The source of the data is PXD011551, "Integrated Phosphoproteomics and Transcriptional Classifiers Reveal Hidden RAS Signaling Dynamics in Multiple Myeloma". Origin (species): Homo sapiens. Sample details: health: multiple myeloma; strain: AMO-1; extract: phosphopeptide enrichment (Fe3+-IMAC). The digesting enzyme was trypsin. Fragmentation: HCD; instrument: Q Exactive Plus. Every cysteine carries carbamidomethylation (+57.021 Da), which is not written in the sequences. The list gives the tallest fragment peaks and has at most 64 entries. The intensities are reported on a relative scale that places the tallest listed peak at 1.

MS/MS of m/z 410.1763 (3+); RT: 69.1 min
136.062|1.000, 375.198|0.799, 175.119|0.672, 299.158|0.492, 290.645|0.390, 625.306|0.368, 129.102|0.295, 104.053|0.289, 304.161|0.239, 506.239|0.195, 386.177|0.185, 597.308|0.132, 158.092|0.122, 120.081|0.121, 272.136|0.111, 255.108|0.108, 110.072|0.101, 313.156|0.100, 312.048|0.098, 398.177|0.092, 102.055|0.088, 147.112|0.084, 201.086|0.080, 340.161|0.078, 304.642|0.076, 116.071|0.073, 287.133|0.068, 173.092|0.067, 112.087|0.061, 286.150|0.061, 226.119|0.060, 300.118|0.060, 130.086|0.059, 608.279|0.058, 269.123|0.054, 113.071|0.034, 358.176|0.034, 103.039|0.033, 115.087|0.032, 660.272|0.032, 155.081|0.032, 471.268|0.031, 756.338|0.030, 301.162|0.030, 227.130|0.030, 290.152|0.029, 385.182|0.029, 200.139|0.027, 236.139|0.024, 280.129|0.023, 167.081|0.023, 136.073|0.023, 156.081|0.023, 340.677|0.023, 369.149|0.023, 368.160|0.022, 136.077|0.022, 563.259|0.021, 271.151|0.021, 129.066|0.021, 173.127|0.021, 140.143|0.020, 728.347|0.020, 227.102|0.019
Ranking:
#1 DRNLS(ph)GMAER (confidence 0.99)
Calculated mass: 1227.5067 Da; Mass error: +0.3 ppm; Matched intensity: 49%; Backbone bonds with an ion: 7 of 9; Species: Homo sapiens; Observed mass: 1227.507 Da; Order not fixed by the main ion series: D1-R2, L4-S5
Ion assignments: 175.119 [y1], 304.161 [y2], 375.198 [y3], 506.239 [y4], 563.259 [y5], 272.136 [b2], 386.177 [b3], 158.092 [y1-NH3], 286.150 [y2-H2O], 287.133 [y2-NH3], 358.176 [y3-NH3], 255.108 [b2-NH3], 369.149 [b3-NH3], 625.306 [b6-H3PO4], 313.156 [b6-H3PO4^2], 756.338 [b7-H3PO4], 173.092 [internal AE-CO], 201.086 [internal AE], 271.151 [internal RN], 102.055 [imm E], 104.053 [imm M], 112.087 [imm R-NH3]